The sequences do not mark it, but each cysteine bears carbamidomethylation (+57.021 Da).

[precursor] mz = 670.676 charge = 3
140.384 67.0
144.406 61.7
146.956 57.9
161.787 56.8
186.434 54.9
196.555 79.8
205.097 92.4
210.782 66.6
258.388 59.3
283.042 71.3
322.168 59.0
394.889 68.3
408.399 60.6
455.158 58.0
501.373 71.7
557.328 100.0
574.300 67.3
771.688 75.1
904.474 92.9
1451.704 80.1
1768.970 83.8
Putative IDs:
  FGALTSAGSAGSVGSADVEAKK, probability 60%
Labelled peaks: 904.47 = y9, 574.30 = y12^2 +GSV, 205.10 = b2 +FG, 557.33 = y5-NH3

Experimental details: Sample: Sparus aurata. Sample details: material: liver; trial: overcrowding; time: 54 days. Enzyme: trypsin. Instrument of acquisition: Q Exactive.